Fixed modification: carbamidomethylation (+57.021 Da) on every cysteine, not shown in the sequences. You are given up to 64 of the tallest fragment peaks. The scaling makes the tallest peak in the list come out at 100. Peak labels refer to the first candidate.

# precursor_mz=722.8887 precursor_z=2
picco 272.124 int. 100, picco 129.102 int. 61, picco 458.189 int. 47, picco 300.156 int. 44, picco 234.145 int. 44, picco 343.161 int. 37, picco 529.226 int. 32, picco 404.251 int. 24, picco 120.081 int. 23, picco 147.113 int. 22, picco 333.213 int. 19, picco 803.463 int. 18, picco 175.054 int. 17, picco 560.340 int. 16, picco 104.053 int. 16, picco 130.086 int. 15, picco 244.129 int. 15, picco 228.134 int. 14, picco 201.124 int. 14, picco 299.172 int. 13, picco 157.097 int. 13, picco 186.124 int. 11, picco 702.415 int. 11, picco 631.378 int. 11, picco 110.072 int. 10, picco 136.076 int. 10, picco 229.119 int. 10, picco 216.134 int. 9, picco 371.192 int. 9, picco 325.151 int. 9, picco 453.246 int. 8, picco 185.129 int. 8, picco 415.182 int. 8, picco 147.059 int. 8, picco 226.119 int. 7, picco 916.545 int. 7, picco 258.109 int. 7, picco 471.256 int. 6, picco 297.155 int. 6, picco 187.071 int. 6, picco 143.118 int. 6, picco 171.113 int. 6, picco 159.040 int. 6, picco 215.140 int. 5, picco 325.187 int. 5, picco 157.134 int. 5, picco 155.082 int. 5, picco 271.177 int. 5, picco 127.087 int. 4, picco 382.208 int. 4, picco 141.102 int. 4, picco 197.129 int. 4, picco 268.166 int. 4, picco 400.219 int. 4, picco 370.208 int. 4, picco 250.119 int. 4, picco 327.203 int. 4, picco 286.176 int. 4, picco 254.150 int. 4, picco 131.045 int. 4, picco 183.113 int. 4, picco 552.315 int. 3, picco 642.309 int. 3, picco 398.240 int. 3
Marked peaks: y1-H2O 129.102; y1-NH3 130.086; a1 131.045; int(VA-CO) 143.118; y1 147.113; int(GV) 157.097; int(IA-CO) 157.134; b1 159.040; int(VA) 171.113; int(IA) 185.129; int(AD) 187.071; int(IT-H2O) 197.129; int(IT) 215.140; y2-H2O 216.134; int(AGV) 228.134; y2 234.145; a2 244.129; int(ADA) 258.109; int(AIT-H2O) 268.166; b2 272.124; int(AIT) 286.176; int(AAGV) 299.172; int(IAD) 300.156; b3-H2O 325.151; int(GVAV) 327.203; y3 333.213; b3 343.161; int(IADA) 371.192; y4 404.251; b4 458.189; b5 529.226; y6 560.340; y7 631.378; b6 642.309; y8 702.415; y9 803.463; y10 916.545
Suggested sequence: [Carbamyl]-DIADAITAAGVAVSK
Match probability: 90%
Alternative assignments: none
Modified residues: carbamylation on the N-terminus | Monoisotopic mass: 1443.7569 Da | Precursor error: +4.1 ppm | Share of listed intensity explained: 76% | Bond coverage: 13 of 14 | Measured neutral mass: 1443.763 Da | Order taken from the database: G10-V11

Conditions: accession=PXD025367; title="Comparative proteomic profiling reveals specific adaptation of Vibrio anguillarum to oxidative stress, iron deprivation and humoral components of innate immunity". The sample was taken from Vibrio anguillarum. Digestion enzyme: trypsin. MS2 spectra: HCD, acquired on Q Exactive.